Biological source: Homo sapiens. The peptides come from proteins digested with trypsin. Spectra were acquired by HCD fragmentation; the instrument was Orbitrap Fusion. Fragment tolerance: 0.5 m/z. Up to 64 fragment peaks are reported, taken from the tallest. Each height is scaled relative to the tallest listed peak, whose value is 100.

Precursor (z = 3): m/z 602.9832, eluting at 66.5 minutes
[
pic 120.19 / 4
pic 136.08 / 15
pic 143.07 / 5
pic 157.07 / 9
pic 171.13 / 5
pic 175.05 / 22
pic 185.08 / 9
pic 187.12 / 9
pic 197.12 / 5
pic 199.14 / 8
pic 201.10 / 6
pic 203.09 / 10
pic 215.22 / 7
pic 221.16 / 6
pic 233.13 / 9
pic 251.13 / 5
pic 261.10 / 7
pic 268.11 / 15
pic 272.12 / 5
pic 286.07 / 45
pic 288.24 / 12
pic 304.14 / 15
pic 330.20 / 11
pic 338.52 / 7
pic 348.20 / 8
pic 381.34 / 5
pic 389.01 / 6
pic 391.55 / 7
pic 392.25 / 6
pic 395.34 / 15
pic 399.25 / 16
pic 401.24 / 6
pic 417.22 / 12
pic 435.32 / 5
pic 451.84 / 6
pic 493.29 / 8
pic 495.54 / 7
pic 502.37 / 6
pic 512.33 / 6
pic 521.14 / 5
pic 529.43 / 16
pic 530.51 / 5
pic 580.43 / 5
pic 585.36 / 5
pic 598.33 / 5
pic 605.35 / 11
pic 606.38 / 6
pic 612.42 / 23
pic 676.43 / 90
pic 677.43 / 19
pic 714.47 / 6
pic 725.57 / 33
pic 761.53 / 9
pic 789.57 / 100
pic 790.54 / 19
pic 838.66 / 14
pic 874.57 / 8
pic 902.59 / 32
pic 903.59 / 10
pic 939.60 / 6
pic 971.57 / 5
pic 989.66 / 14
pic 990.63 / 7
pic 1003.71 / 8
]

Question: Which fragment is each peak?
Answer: 789.57 b7; 676.43 b6; 902.59 b8; 790.54 b7 M+1; 677.43 b6 M+1; 136.08 imm(Y); 395.34 b7^2; 989.66 b9; 605.35 b5; 203.09 y2-H2O; 903.59 b8 M+1; 761.53 a7; 990.63 b9 M+1; 495.54 b9^2; 451.84 b8^2; 221.16 y2; 971.57 b9-H2O; 120.19 y1

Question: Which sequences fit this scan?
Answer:
1) RYTIAALLSPYSYSTT (confidence 99%)